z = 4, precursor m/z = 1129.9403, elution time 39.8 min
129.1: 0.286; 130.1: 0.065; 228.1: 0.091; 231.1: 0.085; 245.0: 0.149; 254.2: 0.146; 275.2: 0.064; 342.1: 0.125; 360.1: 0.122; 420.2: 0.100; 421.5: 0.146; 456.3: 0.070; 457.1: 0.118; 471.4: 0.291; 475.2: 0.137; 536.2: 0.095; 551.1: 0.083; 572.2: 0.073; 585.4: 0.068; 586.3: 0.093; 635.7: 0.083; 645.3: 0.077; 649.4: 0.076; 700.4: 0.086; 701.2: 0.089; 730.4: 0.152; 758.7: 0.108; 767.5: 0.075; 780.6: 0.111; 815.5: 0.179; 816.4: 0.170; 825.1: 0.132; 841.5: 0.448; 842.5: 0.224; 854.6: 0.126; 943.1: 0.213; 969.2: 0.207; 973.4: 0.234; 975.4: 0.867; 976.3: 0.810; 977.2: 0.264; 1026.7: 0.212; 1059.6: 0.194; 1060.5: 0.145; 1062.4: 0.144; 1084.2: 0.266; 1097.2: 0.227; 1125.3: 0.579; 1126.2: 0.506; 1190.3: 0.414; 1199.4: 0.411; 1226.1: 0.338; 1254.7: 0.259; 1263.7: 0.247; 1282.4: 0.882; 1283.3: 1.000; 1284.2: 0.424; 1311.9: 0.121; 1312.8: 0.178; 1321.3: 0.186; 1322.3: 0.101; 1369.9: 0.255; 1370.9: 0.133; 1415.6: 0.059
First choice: YYM(ox)SDDISRDSDGMDEQCRWCAEGGNLICCDFCHNAFCK
Assignment confidence: doubtful
Other contenders: YYMSDDISRDSDGM(ox)DEQCRWCAEGGNLICCDFCHNAFCK (doubtful)
Peaks accounted for (first sequence): 360.1: y6(2+), 969.2: y8, 1084.2: y9, 1415.6: b24(2+), 1312.8: b34(3+), 129.1: y1-H2O, 585.4: y10-H2O(2+), 456.3: b3-H2O, 973.4: b8-H2O or y18(2+)

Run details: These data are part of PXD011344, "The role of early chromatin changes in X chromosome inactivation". The sample originates from Mus musculus. Experimental condition: strain: TX1072 female embryonic stem cell line or derived clone; material: embryonic stem cell nuclear extract; extract: anti-FLAG immunoprecipitation, on-bead digest. Enzyme used for proteolysis: trypsin. Spectra were recorded on Orbitrap Fusion using HCD fragmentation. MS2 resolution: low (0.5 m/z tolerance).